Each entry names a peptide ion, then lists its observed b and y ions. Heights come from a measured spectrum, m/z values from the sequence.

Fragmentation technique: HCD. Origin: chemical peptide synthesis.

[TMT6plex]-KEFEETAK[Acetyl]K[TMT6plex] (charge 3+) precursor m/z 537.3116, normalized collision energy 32
[626.835, 80][y8++] [617.418, 40][y3] [546.381, 70][y2] [376.276, 999][y1] [273.694, 20][y2++]

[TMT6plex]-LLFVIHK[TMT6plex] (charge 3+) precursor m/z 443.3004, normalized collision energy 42
[815.559, 10][b5] [702.475, 180][b4] [626.419, 80][y3] [603.407, 859][b3] [513.335, 480][y2]
[456.338, 999][b2] [376.276, 829][y1] [343.254, 549][b1] [313.713, 10][y3++] [257.171, 460][y2++]

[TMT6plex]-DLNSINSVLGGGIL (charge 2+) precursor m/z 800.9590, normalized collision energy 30
[1356.732, 363][b12] [1242.689, 145][b10] [1185.668, 618][b9] [1072.584, 999][b8] [973.515, 545][b7]
[886.483, 345][b6] [772.440, 672][b5] [659.356, 272][b4] [572.324, 145][b3] [529.334, 182][y6]
[416.250, 164][y5] [245.186, 218][y2]